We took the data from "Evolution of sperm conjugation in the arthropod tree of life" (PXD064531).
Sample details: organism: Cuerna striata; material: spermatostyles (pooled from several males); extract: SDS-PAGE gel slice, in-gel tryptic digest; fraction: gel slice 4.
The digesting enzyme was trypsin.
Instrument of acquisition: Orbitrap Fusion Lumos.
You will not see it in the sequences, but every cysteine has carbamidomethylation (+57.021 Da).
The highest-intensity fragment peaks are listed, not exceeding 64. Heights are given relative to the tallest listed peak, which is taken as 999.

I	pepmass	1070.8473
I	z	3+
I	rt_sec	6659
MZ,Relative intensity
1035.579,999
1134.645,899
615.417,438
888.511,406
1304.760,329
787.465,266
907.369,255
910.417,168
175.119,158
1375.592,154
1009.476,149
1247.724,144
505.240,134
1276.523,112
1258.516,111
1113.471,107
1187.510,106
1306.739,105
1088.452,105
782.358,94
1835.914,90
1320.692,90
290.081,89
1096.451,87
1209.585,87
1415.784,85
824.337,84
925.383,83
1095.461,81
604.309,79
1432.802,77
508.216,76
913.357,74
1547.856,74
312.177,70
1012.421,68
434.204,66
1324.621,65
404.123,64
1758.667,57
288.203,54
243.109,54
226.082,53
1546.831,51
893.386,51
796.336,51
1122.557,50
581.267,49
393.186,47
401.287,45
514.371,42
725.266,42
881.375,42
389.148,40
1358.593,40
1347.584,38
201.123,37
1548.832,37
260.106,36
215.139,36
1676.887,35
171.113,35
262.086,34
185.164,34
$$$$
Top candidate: STPGHTN[Deamidated]GCVTYVCENQGLVFTGDTLLIR - strong
PTMs: deamidation on N7; Calculated mass: 3209.5121 Da; Precursor error: +2.5 ppm; Backbone bonds with an ion: 19 of 28; Order not shown by the fragments: S1-T6, N7-C9, C14-E15, G23-D24
Ion assignments: 171.11 int(GL) | 175.12 y1 | 201.12 int(VT) | 215.14 int(TL) | 243.11 int(NQ) | 260.11 int(CV) | 262.09 int(CE-CO) | 288.20 y2 | 290.08 int(CE) | 389.15 int(VCE) | 393.19 int(TPGH) | 401.29 y3 | 404.12 int(CEN) | 508.22 int(PGHTN[Deamidated]) | 514.37 y4 | 581.27 b6 | 615.42 y5 | 787.47 y7 | 888.51 y8 | 913.36 b9 | 1012.42 b10 | 1035.58 y9 | 1095.46 b11-H2O | 1096.45 b11-NH3 | 1113.47 b11 | 1134.65 y10 | 1247.72 y11 | 1258.52 b12-H2O | 1276.52 b12 | 1304.76 y12 | 1375.59 b13 | 1415.78 y13-NH3 | 1432.80 y13 | 1546.83 y14 | 1835.91 y16